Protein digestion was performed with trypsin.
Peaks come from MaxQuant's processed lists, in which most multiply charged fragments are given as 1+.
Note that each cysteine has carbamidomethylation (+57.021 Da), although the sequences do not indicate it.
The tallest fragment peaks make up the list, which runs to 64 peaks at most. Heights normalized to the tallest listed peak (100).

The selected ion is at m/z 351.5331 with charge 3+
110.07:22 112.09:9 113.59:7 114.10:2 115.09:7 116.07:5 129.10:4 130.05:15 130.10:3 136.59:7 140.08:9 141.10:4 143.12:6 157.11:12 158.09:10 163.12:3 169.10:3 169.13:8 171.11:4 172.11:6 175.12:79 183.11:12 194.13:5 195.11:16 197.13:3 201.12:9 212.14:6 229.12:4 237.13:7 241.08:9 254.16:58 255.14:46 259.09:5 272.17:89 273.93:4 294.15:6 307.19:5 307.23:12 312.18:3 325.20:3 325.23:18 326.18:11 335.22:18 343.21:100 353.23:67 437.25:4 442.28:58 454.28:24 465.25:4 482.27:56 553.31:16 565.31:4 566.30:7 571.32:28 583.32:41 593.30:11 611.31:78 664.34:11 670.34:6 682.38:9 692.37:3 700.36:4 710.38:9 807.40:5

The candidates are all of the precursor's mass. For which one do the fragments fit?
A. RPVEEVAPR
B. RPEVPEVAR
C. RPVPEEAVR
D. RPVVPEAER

RPVEEVAPR, candidate A.

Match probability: 99%
Explained peaks:
343.21	y3
272.17	y2
175.12	y1
611.31	b5
353.23	b3
254.16	b2
442.28	y4
482.27	b4
255.14	y2-NH3
583.32	a5
571.32	y5
454.28	a4
335.22	b3-H2O
325.23	a3
553.31	y5-H2O
157.11	y1-H2O
593.30	b5-H2O
326.18	y3-NH3
158.09	y1-NH3
241.08	int EE-H2O
112.09	imm. R-NH3
710.38	b6
169.13	int PV-CO
136.59	y2++
237.13	b2-NH3
143.12	int VA-CO
172.11	y3++
259.09	int EE
171.11	int VA
700.36	y6
141.10	int AP-CO
465.25	b4-NH3
169.10	int AP
325.20	y3-H2O
692.37	b6-H2O
197.13	int PV